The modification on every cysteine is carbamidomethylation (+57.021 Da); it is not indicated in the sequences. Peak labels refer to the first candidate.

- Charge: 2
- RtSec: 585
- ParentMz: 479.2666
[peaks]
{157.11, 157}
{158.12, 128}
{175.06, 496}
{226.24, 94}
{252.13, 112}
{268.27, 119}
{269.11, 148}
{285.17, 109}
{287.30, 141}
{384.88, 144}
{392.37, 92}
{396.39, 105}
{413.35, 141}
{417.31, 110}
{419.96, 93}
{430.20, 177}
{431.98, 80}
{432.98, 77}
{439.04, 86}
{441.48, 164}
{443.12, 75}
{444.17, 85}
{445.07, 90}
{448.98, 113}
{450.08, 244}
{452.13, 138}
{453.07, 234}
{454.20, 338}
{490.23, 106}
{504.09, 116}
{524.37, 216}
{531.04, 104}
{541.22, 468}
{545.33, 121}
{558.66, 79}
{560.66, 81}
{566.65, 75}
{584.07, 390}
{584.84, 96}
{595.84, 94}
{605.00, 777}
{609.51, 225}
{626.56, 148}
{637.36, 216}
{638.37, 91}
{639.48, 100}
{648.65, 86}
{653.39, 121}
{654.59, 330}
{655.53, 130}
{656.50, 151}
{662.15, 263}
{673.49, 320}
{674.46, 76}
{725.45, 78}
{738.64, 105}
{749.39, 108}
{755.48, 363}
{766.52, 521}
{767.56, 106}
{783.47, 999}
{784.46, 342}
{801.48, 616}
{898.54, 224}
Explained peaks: 175.06 -> y1 | 417.31 -> y3 | 545.33 -> y4 | 673.49 -> y5 | 801.48 -> y6 | 285.17 -> b2 | 413.35 -> b3 | 541.22 -> b4 | 654.59 -> b5 | 783.47 -> b6 | 157.11 -> y1-H2O | 268.27 -> b2-NH3 | 396.39 -> b3-NH3 | 524.37 -> b4-NH3 | 637.36 -> b5-NH3 | 638.37 -> b5-NH3 isotope | 655.53 -> b5 isotope | 674.46 -> y5 isotope | 784.46 -> b6 isotope
Match: RQQQIER - 0.99
Modified residues: none
Calculated monoisotopic mass: 956.5152 Da
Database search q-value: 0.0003
Order not fixed by the main ion series: none

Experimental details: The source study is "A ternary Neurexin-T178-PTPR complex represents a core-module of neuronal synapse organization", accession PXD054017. The study covers Mus musculus and Rattus norvegicus. Experimental condition: material: brain membrane fraction; treatment: affinity purification with anti-CAC1E; method: Orbitrap Elite, CID top10. enzyme=trypsin. Frag. method: CID. MS2 resolution: low (0.5 m/z tolerance).